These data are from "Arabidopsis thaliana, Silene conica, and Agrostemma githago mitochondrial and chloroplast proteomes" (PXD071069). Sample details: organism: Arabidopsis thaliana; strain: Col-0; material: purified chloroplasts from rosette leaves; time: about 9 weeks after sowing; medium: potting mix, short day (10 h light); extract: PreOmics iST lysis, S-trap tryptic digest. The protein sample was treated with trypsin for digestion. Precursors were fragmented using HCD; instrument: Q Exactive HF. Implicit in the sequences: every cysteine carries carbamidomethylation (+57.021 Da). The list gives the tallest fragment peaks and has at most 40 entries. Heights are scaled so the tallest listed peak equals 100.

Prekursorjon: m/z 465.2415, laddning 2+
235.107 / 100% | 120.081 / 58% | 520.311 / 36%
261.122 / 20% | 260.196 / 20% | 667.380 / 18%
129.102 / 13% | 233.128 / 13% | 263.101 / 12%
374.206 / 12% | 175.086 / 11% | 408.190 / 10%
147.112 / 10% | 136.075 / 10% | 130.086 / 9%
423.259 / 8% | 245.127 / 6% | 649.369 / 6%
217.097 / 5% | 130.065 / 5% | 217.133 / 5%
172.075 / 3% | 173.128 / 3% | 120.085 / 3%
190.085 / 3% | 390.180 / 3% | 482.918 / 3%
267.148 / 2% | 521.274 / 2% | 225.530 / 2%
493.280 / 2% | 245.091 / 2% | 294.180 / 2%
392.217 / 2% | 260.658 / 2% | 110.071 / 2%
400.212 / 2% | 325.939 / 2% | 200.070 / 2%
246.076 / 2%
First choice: DFFPYLK
Probability: 0.99
PTMs: none | Precursor error: -1.1 ppm | Backbone bonds with an ion: 5 of 6 | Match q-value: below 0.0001 | Neutral mass: 928.468 Da | Order taken from the database: D1-F2
Fragment assignments:
120.081,imm. F
129.102,y1-H2O
130.086,y1-NH3
136.075,imm. Y
147.112,y1
217.133,internal-FP-CO
233.128,internal-PY-CO
235.107,a2
245.091,b2-H2O
245.127,internal-FP
260.196,y2
260.658,y4++
261.122,internal-PY
263.101,b2
374.206,internal-PYL
408.190,internal-FPY
423.259,y3
520.311,y4
521.274,internal-FPYL
667.380,y5